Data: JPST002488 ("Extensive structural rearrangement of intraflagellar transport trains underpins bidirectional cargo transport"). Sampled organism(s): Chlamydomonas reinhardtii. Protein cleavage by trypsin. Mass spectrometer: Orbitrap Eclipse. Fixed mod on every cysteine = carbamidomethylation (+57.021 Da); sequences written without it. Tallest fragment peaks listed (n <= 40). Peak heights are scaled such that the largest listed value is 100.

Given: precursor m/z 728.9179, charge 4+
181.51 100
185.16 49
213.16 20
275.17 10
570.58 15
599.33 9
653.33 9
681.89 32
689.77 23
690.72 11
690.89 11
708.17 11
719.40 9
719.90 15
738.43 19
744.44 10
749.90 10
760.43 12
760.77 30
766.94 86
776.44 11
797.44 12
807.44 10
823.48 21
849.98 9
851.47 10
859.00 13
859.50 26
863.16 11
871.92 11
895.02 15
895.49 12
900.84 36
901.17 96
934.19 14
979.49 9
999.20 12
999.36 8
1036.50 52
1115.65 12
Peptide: LVNELDIKEAAALGLFTRPLTTASIQK [fairly confident, 90%]
Chemical formula: C131H222N34O40 | Error: +1.5 ppm | Explained intensity: 51% | Cleavages seen: 8 of 26 | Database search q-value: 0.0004 | Protein's organism: Chlamydomonas reinhardtii | Neutral mass: 2911.642 Da | Stretches of unproven order: L1-V2, N3-I7, K8-A11, F16-I25, Q26-K27
Fragment matches: a2 (185.16), b2 (213.16), y2 (275.17), y12 2+ (681.89), b13 2+ (690.89), b14 2+ (719.40), b14 2+ M+1 (719.90), y13 2+ (738.43), y14 2+ (766.94), b7 (797.44), y15 2+ (823.48), y16 2+ (859.00), y16 2+ M+1 (859.50), y25 3+ (900.84), y25 3+ M+1 (901.17)